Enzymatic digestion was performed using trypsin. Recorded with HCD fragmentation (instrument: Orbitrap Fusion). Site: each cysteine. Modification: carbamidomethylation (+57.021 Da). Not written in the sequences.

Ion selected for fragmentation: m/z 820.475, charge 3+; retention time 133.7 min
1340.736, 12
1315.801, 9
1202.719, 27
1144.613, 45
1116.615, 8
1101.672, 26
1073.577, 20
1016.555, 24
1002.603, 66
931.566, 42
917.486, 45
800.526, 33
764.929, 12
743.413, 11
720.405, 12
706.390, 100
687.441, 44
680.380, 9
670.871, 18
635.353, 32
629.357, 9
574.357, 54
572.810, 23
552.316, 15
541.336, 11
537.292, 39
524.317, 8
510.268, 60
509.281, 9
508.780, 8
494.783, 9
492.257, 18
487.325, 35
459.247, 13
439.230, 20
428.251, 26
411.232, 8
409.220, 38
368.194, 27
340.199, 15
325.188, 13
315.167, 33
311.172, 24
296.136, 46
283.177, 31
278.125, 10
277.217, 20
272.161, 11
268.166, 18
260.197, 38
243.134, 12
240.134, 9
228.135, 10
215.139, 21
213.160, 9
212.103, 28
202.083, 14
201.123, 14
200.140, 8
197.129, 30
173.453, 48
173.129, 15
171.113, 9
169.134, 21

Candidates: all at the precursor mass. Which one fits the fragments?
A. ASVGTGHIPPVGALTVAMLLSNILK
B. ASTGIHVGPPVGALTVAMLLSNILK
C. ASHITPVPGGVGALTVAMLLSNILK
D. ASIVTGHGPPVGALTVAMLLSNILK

C

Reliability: 99%
Marked peaks:
y2	260.20
y4	487.33
y5	574.36
y6	687.44
y7	800.53
y8	931.57
y9	1002.60
y10	1101.67
y11	1202.72
y12	1315.80
b3	296.14
b4	409.22
b5	510.27
b7	706.39
b10	917.49
b10++	459.25
b11	1016.56
b11++	508.78
b12	1073.58
b12++	537.29
b13	1144.61
b13++	572.81
b14++	629.36
b17++	764.93
b3-H2O	278.13
b5-H2O	492.26
b15-H2O	1340.74
b15-H2O++	670.87
b16-H2O++	720.41
a13	1116.62
int(PV-CO)	169.13
int(VA)	171.11
int(TV-CO)	173.13
int(PV)	197.13
int(NI-CO)	200.14
int(TV)	201.12
int(SN)	202.08
int(PGG)	212.10
int(IT)	215.14
int(NI)	228.14
int(TVA)	272.16
int(VPGG)	311.17
int(LSN)	315.17
int(PGGVG)	368.19
int(LLSN)	428.25
int(SHIT)	439.23
b11++ 13C	509.28